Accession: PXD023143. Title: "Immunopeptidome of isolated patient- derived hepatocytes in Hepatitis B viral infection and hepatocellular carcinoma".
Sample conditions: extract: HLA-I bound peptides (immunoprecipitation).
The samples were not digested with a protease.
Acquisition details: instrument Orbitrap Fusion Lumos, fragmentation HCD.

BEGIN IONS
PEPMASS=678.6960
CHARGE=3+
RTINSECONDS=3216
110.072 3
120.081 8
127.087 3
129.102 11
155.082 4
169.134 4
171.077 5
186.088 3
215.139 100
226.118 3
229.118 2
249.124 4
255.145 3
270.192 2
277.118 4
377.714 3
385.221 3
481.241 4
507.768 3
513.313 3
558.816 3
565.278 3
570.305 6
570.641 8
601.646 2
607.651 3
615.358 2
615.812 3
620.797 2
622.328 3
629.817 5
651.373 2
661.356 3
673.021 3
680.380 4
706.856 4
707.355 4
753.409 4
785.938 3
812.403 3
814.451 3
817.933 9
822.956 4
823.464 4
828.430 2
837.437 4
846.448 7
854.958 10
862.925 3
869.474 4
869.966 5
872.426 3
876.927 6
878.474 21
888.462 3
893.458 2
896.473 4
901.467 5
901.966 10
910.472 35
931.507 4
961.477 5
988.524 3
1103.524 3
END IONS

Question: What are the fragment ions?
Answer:
| m/z | ion |
|---|---|
| 120.081 | imm F |
| 127.087 | b2-NH3++ |
| 186.088 | int(GQ) |
| 215.139 | y2+ |
| 226.118 | int(QP) |
| 249.124 | int(EF-CO) |
| 270.192 | b2+ |
| 277.118 | int(EF) |
| 385.221 | b3+ |
| 513.313 | b4+ |
| 558.816 | b10++ |
| 615.358 | b11++ |
| 673.021 | parent-NH3+++ |
| 753.409 | b13++ |
| 817.933 | b14++ |
| 837.437 | b15-H2O++ |
| 846.448 | b15++ |
| 901.467 | b16-H2O++ |
| 901.966 | b16-NH3++ |
| 910.472 | b16++ |
| 931.507 | b8+ |
| 988.524 | b9+ |

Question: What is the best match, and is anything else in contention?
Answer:
1. IRDKGTM(+15.99)LGKIEFEGQPV: confident, 99%

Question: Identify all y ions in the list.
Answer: y2.

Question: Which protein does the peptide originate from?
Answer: Carbamoyl-phosphate synthase [ammonia], mitochondrial (CPS1, P31327), residues 173 to 190.

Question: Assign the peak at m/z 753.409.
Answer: At m/z 753.409 the ion is b13++, which denotes the first 13 residues (IRDKGTMLGKIEF), charge 2+.

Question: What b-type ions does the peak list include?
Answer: b2, b3, b4, b8, b9, b10, b11, b13, b14, b15 and b16.